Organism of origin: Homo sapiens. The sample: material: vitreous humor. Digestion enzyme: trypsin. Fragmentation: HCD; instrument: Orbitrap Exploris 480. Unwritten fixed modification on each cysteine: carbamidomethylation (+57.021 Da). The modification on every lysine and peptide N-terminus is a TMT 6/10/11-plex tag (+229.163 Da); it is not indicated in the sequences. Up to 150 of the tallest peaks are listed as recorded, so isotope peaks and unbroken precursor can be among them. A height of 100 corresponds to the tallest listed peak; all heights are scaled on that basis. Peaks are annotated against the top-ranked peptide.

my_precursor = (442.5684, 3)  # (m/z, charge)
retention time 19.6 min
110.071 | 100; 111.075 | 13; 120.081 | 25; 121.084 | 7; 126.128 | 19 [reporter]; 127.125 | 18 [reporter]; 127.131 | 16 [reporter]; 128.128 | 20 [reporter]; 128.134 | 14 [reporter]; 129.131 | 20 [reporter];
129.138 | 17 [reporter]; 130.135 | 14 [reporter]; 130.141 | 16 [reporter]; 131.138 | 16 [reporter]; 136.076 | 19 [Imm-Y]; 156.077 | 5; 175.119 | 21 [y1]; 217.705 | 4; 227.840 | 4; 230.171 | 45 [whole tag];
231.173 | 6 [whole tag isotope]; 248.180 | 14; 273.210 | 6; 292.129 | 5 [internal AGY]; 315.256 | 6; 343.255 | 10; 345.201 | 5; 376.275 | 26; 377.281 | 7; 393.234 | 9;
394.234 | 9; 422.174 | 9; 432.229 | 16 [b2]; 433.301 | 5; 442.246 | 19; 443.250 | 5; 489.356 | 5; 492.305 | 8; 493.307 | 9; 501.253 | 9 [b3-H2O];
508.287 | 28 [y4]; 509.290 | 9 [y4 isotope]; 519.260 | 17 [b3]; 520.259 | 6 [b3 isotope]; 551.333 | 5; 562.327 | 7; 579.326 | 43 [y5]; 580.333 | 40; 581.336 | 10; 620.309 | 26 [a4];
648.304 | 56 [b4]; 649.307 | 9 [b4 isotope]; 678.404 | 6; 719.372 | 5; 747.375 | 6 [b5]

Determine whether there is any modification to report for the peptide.
No reportable modification.

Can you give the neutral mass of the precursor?
In daltons, 1324.683, from (m/z − 1.00728) × 3.

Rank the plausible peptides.
SDSEVAGYIR
How sure: 0.99

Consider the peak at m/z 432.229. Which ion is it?
m/z 432.229 is assigned as b2, that is, the first 2 residues (SD), charge 1+.